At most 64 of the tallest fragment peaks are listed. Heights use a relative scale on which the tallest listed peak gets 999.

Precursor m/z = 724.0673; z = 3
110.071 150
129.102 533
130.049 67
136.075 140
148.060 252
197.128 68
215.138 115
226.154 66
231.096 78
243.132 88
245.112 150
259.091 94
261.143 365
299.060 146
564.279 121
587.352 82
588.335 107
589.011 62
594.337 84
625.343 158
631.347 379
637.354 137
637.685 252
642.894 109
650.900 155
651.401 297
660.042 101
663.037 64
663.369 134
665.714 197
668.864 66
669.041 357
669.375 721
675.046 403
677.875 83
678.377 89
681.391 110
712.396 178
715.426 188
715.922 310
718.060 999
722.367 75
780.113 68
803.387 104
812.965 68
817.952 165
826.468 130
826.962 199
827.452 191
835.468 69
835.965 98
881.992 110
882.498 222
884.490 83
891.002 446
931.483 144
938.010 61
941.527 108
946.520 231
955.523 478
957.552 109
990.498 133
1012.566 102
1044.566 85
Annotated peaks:
* 148.060 = y1
* 261.143 = y2
* 931.483 = y8
* 259.091 = b2
* 826.468 = b7
* 677.875 = b11(2+)
* 826.962 = b14(2+)
* 891.002 = b15(2+)
* 955.523 = b16(2+)
* 130.049 = y1-H2O
* 243.132 = y2-H2O
* 1012.566 = y17-NH3(2+)
* 668.864 = b11-H2O(2+)
* 817.952 = b14-H2O(2+)
* 881.992 = b15-H2O(2+)
* 882.498 = b15-NH3(2+)
* 946.520 = b16-H2O(2+)
* 231.096 = a2
* 718.060 = parent-H2O(3+)
* 678.377 = b11(2+) M+1
Likeliest peptide: EEKAVLRKERDNLAKELE
Posterior probability: 0.90
Molecular formula: C92H160N28O32 | Calculated mass: 2169.1753 Da | Mass error: +2.2 ppm | Explained intensity: 38% | Bond coverage: 8 of 17 | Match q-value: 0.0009 | Taxon: Homo sapiens | Order not fixed by the main ion series: K3-R7, K8-R10, N12-A14

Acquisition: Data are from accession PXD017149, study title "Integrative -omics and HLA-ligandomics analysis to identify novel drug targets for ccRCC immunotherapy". Sample: Homo sapiens. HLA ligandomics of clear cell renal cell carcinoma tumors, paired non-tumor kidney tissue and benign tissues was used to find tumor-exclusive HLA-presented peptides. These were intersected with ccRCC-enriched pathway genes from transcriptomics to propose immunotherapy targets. The sample: material: tumor tissue; clinical group: clear cell renal cell carcinoma; extract: HLA class II peptides (Tü39 and L243 immunoprecipitation). These peptides were analyzed without prior protease digestion. Measured on LTQ Orbitrap (HCD).